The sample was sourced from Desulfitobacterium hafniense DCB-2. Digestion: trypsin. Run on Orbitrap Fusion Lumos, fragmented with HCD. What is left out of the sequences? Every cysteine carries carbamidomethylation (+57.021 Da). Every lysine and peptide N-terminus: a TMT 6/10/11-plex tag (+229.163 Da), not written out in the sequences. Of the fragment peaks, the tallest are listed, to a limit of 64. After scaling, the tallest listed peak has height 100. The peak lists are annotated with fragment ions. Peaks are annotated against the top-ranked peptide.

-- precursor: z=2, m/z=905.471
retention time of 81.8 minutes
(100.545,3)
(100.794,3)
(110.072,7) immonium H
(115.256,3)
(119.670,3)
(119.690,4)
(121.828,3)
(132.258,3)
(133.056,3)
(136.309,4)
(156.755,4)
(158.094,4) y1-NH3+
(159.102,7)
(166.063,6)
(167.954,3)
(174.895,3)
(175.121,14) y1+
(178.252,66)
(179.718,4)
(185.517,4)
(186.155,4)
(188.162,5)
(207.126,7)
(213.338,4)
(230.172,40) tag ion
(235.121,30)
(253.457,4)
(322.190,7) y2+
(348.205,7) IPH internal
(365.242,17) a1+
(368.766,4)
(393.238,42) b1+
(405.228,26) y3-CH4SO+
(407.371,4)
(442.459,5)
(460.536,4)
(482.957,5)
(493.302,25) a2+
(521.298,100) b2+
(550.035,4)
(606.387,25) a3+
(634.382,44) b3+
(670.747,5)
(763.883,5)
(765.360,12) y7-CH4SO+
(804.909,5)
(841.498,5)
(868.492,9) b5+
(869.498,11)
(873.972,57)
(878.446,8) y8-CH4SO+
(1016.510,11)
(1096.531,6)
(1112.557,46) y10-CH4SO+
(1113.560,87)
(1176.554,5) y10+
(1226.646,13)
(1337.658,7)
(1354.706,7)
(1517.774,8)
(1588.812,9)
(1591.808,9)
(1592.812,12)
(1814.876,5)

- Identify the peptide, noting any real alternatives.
  1. YQIPHISTGDM(+15.99)FR (confidence 0.99)

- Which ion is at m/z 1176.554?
  Ion y10+ is the peak at m/z 1176.554: the last 10 residues (PHISTGDMFR), charge 1+.

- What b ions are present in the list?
  b1, b2, b3 and b5.

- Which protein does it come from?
  Adenylate kinase (adk, B8G1Y7), residues 24 to 36.

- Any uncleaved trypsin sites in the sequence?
  Missed cleavages: none.